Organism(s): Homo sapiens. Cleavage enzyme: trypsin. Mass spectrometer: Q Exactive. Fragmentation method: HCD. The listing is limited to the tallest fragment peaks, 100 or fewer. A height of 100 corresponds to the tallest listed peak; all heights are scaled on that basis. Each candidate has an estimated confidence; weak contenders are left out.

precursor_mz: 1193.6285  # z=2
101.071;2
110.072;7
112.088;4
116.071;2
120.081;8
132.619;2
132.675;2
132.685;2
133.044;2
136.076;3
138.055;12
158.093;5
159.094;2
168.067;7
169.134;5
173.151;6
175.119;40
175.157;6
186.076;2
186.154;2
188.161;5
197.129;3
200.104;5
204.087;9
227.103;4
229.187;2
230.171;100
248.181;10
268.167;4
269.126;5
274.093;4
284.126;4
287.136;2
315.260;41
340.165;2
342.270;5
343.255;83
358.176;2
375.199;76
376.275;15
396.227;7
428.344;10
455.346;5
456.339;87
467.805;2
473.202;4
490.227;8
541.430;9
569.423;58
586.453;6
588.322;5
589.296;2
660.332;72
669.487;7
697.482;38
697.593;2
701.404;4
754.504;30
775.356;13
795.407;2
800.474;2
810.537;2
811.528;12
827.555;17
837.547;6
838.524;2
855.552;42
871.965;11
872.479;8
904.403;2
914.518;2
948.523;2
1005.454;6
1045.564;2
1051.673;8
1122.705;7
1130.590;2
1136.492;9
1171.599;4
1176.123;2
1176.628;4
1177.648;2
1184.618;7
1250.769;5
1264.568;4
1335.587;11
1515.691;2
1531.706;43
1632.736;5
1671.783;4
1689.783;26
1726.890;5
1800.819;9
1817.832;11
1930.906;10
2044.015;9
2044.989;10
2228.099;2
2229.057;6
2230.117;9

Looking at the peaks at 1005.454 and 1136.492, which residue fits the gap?
Delta = 131.038; match: methionine (M) (residue mass 131.040).

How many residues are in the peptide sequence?
20 residues long.

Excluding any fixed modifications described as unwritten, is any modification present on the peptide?
Yes. Modification(s): a TMT 6/10/11-plex tag on the N-terminus.

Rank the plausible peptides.
[TMT6plex]-ILLQGTPVAQMTEDAVDAER [0.99]

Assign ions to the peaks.
230.171	cleaved tag
456.339	b2
343.255	b1
375.199	y3
660.332	y6
569.423	b3
1531.706	y14
855.552	b6
315.260	a1
175.119	y1
697.482	b4
754.504	b5
1689.783	y16
827.555	a6
775.356	y7
1335.587	y12
1817.832	y17
1930.906	y18
428.344	a2
541.430	a3
2044.015	y19
1136.492	y10
1800.819	y17-NH3
1051.673	b8
490.227	y4
669.487	a4
1122.705	b9
1184.618	parent-H2O²⁺
396.227	int PVAQ
1005.454	y9
837.547	b6-H2O
1250.769	b10
169.134	int PV-CO
158.093	y1-NH3
200.104	int AQ
268.167	int PVA
112.088	immonium R-NH3
473.202	y4-NH3
197.129	int PV
101.071	immonium Q
904.403	y8
589.296	y5
358.176	y3-NH3
287.136	y2-NH3
838.524	b6-NH3

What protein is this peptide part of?
Complement C3 (C3, P01024), residues 980 to 999.

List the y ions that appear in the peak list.
y1, y3, y4, y5, y6, y7, y8, y9, y10, y12, y14, y16, y17, y18 and y19.

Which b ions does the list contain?
b1, b2, b3, b4, b5, b6, b8, b9 and b10.

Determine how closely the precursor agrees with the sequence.
Theoretical m/z 1193.6279; mass error +0.5 ppm.